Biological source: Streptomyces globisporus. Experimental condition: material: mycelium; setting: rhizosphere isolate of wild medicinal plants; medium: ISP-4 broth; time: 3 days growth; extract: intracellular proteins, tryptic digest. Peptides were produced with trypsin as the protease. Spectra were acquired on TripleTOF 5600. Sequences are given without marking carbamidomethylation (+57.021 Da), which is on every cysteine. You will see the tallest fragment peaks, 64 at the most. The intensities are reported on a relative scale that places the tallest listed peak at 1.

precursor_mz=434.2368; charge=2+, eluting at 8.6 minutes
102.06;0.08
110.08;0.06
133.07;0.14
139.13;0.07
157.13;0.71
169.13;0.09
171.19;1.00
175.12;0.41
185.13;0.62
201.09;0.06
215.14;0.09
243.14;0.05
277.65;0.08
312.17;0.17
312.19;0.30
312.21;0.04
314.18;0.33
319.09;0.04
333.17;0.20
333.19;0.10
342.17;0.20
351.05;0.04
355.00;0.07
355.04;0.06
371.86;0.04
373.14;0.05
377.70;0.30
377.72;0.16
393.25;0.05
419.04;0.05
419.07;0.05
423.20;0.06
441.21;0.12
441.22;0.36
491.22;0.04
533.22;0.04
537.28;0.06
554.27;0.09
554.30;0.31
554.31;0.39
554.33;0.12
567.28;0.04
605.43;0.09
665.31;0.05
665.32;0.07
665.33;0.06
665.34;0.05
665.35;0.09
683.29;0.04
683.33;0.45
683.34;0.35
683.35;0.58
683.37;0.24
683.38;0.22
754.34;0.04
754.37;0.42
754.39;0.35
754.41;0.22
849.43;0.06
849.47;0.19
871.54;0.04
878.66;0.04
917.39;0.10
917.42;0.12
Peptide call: LAEIEHR (prob. 95%)
Modified residues: none
Molecular formula: C37H62N12O12
Mass error: -2.3 ppm
Explained intensity: 43%
Measured neutral mass: 866.459 Da
Residues the ladder does not order: E5-H6
Interpreted peaks: 175.12 y1 | 441.22 y3 | 554.31 y4 | 277.65 y4^2 | 683.35 y5 | 342.17 y5^2 | 754.39 y6 | 377.70 y6^2 | 185.13 b2 | 314.18 b3 | 423.20 y3-H2O | 537.28 y4-NH3 | 665.34 y5-H2O | 333.17 y5-H2O^2 | 157.13 a2 | 201.09 internal AE | 102.06 immonium E